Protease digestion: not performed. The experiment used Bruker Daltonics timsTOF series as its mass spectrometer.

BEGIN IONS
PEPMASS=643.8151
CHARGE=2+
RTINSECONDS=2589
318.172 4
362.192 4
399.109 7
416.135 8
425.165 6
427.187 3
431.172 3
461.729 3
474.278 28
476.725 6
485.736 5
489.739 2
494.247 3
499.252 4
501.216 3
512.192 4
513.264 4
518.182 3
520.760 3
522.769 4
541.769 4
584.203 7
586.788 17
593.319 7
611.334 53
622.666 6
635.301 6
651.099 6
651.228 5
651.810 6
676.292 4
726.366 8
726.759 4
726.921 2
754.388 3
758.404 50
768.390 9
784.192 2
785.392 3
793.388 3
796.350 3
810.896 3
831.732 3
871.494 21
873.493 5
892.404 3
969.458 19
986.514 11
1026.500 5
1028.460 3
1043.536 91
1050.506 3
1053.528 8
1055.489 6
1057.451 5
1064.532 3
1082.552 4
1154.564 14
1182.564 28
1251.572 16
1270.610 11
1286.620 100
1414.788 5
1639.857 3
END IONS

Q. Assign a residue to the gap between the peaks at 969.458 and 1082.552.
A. A gap of 113.094 fits leucine or isoleucine (L/I), residue mass 113.084.

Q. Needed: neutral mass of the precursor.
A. 1285.616 Da = 2 × (m/z − 1.00728).

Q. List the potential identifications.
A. NEGDLFHRLW
Match probability: 99%

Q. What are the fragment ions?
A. 1286.62 precursor; 1043.54 y8; 611.33 y4; 758.40 y5; 474.28 y3; 871.49 y6; 969.46 b8; 586.79 y9++; 1154.56 y9-H2O; 986.51 y7; 416.14 b4; 593.32 y4-H2O; 399.11 b4-NH3; 476.73 b8-NH3++; 635.30 precursor-NH3++; 1026.50 y8-NH3; 318.17 y2; 541.77 b9++; 513.26 y8-H2O++; 1082.55 b9; 512.19 b5-NH3; 676.29 b6; 1064.53 b9-H2O